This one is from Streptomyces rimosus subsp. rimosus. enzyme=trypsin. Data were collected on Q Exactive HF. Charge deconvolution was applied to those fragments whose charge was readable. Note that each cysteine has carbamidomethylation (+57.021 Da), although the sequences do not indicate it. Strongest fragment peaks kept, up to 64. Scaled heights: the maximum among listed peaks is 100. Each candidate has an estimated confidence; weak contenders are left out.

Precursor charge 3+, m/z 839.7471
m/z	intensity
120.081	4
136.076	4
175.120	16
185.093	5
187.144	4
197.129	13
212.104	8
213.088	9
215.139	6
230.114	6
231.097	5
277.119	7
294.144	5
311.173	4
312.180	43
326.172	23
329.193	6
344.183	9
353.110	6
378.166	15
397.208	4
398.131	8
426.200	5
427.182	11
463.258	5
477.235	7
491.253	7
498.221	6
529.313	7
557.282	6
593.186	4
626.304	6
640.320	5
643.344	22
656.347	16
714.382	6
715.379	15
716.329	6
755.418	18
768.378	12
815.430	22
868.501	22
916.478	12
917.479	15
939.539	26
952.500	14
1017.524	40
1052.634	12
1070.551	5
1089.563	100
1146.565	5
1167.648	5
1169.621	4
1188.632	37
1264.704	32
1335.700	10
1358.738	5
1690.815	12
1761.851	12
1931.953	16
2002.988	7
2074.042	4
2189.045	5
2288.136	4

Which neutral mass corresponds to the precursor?
That works out to 2516.219 Da: (m/z − 1.00728) × 3.

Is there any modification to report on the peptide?
The answer is no.

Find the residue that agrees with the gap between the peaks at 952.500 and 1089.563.
The match is histidine (H): gap 137.063, residue mass 137.059.

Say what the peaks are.
- 175.120: y1
- 212.104: b2-18
- 213.088: b2-17
- 230.114: b2
- 311.173: b3-18
- 312.180: y2
- 426.200: b4-18
- 427.182: b4-17
- 498.221: b5-17
- 640.320: y6
- 768.378: y8
- 952.500: y10
- 1017.524: b22^2+
- 1089.563: y11
- 1188.632: y12
- 1358.738: y14
- 1690.815: y17
- 1761.851: y18
- 1931.953: y20
- 2002.988: y21
- 2074.042: y22
- 2189.045: y23
- 2288.136: y24

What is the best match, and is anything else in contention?
QTVDAAGLAGCDAVVHLAGAGVGDHR (near certain, 99%)

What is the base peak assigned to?
The ion y11 accounts for m/z 1089.563: the last 11 residues (HLAGAGVGDHR), charge 1+.

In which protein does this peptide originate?
Epimerase family protein (SRIMR7_30045, A0ABY3Z7W8), residues 79 to 104.

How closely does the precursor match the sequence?
Theoretical m/z = 839.7469, thus error = +0.2 ppm.

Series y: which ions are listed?
y1, y2, y6, y8, y10, y11, y12, y14, y17, y18, y20, y21, y22, y23 and y24.